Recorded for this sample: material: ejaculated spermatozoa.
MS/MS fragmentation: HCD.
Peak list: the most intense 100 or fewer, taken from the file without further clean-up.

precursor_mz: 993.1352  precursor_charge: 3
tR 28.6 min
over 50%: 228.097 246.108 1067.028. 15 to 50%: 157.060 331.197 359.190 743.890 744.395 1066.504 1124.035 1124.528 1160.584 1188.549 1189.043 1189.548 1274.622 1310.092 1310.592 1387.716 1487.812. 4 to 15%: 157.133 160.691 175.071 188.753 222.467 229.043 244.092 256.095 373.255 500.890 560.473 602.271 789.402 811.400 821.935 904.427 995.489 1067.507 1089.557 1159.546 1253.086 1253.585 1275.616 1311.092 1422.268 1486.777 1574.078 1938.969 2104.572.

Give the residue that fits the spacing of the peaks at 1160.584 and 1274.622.
The interval measures 114.038 and matches asparagine (N), residue mass 114.043.

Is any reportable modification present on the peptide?
No, none.

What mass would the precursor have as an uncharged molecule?
2976.384 Da = 3 × (m/z − 1.00728).

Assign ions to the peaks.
[(789.402, "y7"), (904.427, "y8"), (1089.557, "y10"), (1160.584, "y11"), (1274.622, "y12"), (1387.716, "y13"), (1486.777, "y14"), (743.890, "y14 2+"), (821.935, "y16 2+"), (1066.504, "y21 2+"), (1124.035, "y22 2+"), (1188.549, "y23 2+"), (1253.086, "y24 2+"), (1310.092, "y25 2+"), (175.071, "b2"), (246.108, "b3"), (359.190, "b4"), (602.271, "b6"), (157.060, "b2-H2O"), (228.097, "b3-H2O"), (331.197, "a4"), (244.092, "int NE"), (744.395, "y14 2+ isotope"), (1124.528, "y22 2+ isotope"), (1189.043, "y23 2+ isotope"), (1189.548, "y23 2+ 2nd isotope"), (1253.585, "y24 2+ isotope"), (1275.616, "y12 isotope"), (1310.592, "y25 2+ isotope"), (1311.092, "y25 2+ 2nd isotope")]

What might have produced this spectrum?
SSAINEEDGSSEEGVVINAGKDSTSRELP
Confidence in the match: 99%

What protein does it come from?
Protein MENT (MENT, Q9BUN1), residues 97 to 125.

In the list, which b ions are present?
b2, b3, b4 and b6.

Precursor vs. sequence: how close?
Theory gives m/z 993.1338; the error is then +1.4 ppm.